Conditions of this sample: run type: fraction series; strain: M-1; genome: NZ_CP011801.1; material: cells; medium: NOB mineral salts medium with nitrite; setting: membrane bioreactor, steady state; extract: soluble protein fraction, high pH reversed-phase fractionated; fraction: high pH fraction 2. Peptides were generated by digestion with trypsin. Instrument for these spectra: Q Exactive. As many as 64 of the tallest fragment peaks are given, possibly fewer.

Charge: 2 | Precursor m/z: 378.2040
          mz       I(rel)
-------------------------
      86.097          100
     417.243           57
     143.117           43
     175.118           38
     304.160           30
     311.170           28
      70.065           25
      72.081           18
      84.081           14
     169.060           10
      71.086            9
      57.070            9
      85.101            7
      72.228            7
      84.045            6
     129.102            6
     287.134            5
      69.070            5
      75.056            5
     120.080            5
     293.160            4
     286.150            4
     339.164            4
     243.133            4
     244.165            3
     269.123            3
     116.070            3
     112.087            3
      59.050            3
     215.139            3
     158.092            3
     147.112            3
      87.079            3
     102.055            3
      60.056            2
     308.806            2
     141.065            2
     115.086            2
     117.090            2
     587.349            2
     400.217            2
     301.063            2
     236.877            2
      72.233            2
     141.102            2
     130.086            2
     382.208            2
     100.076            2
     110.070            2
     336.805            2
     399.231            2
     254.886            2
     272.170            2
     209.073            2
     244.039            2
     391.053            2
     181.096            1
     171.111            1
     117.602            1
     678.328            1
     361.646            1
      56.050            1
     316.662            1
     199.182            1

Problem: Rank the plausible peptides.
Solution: [Gln->pyro-Glu]-QGGILER (95%)

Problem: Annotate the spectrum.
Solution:
84.045 a1
86.097 immonium L/I
102.055 immonium E
112.087 immonium R-NH3
141.065 a2
143.117 int GI-CO
158.092 y1-NH3
169.060 b2
171.111 int GI
175.118 y1
215.139 int LE-CO
243.133 int LE
286.150 y2-H2O
287.134 y2-NH3
304.160 y2
311.170 a4
339.164 b4
399.231 y3-H2O
400.217 y3-NH3
417.243 y3
587.349 y5

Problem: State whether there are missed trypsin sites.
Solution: Missed cleavages: none.

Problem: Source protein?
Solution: Large ribosomal subunit protein uL24 (rplX, A0A0K2G9M7), residues 63 to 69.

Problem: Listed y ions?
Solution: y1, y2, y3 and y5.